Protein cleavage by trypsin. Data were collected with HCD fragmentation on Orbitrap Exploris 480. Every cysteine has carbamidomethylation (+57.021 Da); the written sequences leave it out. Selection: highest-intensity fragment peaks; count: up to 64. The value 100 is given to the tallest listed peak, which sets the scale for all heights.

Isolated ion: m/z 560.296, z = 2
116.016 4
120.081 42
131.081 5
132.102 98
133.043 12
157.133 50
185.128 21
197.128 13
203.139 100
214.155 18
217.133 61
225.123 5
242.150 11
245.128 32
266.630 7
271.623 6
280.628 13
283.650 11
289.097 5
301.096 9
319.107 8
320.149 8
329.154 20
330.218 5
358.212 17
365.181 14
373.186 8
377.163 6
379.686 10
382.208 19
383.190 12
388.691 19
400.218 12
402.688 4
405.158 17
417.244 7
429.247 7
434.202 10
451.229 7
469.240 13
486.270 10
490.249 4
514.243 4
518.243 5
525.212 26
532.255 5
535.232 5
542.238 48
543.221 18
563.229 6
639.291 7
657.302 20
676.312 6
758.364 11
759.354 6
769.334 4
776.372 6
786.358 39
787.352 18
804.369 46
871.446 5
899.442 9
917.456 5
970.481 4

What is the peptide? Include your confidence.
{"QIGTCPFIAI": "secure, 99%"}

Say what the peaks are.
imm. F (120.08); y1 (132.10); imm. C(cam) (133.04); y2-H2O (185.13); y2 (203.14); a2 (214.16); internal PF-CO (217.13); b2-NH3 (225.12); b2 (242.15); internal PF (245.13); internal GTC-H2O (301.10); internal GTC (319.11); internal PFI (358.21); b4-H2O (382.21); b4-NH3 (383.19); b4 (400.22); internal CPF (405.16); internal PFIA (429.25); internal CPFI (518.24); b5-H2O (542.24); b5-NH3 (543.22); b6-H2O (639.29); b6 (657.30); a7 (776.37); b7-H2O (786.36); b7 (804.37); b8-H2O (899.44); b8 (917.46); b9-H2O (970.48)

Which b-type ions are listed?
b2, b4, b6, b7 and b8.